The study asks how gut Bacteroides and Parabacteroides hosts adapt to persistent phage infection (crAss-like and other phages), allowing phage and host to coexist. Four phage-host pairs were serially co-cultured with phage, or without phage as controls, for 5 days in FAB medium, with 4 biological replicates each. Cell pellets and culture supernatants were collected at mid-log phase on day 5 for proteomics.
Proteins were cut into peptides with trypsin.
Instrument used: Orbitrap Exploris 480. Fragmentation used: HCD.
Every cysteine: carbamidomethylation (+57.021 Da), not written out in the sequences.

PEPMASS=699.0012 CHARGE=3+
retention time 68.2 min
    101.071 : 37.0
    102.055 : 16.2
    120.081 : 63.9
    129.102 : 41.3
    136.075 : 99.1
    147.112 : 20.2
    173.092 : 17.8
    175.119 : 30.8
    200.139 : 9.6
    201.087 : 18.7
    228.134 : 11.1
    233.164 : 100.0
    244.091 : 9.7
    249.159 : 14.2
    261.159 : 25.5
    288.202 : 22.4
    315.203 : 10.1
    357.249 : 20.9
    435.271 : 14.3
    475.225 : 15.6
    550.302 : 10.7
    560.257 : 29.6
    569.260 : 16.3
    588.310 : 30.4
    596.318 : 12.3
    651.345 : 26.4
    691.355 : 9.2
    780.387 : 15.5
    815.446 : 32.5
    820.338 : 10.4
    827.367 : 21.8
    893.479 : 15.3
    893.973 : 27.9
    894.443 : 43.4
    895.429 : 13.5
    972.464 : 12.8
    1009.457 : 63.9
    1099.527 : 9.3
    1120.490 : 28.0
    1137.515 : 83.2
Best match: IYADANGDPAEYSASNVPLK
Match confidence: tentative, 60%
Other candidates: none close
Measured neutral mass: 2093.982 Da
Identified fragments: 102.055 [imm E], 129.102 [y1-H2O], 136.075 [imm Y], 147.112 [y1], 249.159 [a2], 357.249 [y3], 815.446 [y8], 820.338 [b8]
Looks chimeric with: FIQDNETDFIR, 2+, precursor 699.34. Ions: 175.119 [y1], 261.159 [b2], 288.202 [y2], 435.271 [y3], 550.302 [y4], 651.345 [y5], 780.387 [y6], 1009.457 [y8], 1137.515 [y9]